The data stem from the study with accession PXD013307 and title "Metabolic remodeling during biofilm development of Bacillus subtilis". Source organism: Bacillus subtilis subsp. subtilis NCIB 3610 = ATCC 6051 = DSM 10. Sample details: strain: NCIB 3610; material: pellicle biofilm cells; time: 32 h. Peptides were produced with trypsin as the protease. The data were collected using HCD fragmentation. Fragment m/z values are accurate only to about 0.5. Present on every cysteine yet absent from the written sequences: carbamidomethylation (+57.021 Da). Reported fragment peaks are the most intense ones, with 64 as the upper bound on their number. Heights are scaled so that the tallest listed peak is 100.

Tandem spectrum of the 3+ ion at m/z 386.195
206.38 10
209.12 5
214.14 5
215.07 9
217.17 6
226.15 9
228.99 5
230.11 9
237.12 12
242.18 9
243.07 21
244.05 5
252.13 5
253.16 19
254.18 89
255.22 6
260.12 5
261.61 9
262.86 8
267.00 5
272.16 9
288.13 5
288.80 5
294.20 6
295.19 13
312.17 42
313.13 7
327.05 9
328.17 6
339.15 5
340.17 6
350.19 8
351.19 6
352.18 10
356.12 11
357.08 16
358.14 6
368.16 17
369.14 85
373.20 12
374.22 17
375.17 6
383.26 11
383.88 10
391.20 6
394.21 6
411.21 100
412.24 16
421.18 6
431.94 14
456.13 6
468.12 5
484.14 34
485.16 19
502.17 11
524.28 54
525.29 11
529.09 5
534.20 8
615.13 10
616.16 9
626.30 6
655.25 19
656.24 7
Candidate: QMNQMIVHR [confident]
Modifications: none
Formula: C47H81N17O13S2
Calculated monoisotopic mass: 1155.5641 Da
Explained intensity: 37%
Species: Bacillus subtilis
Neutral mass: 1155.563 Da
Residues whose order the peaks leave open: Q1-M2, N3-Q4, H8-R9
Peak labels:
260.12,b2
262.86,y4^2+
312.17,y2
356.12,b3-H2O
357.08,b3-NH3
394.21,y3-NH3
411.21,y3
412.24,y3 iso1
484.14,b4-H2O
502.17,b4
524.28,y4
525.29,y4 iso1
655.25,y5
656.24,y5 iso1